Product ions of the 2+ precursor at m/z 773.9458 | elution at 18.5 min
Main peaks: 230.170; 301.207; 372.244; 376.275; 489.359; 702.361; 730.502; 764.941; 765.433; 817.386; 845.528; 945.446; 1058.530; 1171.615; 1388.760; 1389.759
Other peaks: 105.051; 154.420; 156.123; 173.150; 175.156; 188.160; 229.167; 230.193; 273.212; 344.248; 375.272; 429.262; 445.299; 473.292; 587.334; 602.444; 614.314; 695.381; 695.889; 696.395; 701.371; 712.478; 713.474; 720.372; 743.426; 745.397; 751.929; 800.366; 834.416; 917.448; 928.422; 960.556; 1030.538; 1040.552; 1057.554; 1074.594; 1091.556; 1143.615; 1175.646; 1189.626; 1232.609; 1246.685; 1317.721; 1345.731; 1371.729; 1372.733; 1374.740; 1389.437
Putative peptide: (+229.16)-AATNDDQLLK(+229.16) (almost certain, 99%)
Mods: a TMT 6/10/11-plex tag on the N-terminus and a TMT 6/10/11-plex tag on K10
Precursor mass error: +0.1 ppm
Backbone bonds with an ion: 9 of 9
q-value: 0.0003
Protein match: Talin-1 (TLN1, P54939)
Taxon: Gallus gallus
Order not shown by the fragments: none
Labelled peaks:
376.275: y1 +K(+229.16)
489.359: y2 +L
602.444: y3 +L
730.502: y4 +Q
845.528: y5 +D
960.556: y6 +D
1074.594: y7 +N
1175.646: y8 +T
1246.685: y9 +A
301.207: b1 +(+229.16)-A
372.244: b2 +A
473.292: b3 +T
587.334: b4 +N
702.361: b5 +D
817.386: b6 +D
945.446: b7 +Q
1058.530: b8 +L
1171.615: b9 +L
713.474: y4-NH3
800.366: b6-NH3
928.422: b7-NH3
273.212: a1
344.248: a2
445.299: a3
917.448: a7
1030.538: a8
1143.615: a9
764.941: p-H2O(2+)
765.433: p-NH3(2+)
230.170: cleaved tag

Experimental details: Sample species: Gallus gallus. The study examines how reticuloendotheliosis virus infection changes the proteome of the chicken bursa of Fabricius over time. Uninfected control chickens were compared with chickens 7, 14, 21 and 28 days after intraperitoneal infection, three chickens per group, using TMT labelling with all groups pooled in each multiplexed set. Recorded for this sample: strain: specific-pathogen-free chicken; material: bursa of Fabricius; fraction: 5. For digestion, trypsin was used. Spectra were recorded on Q Exactive Plus using HCD fragmentation.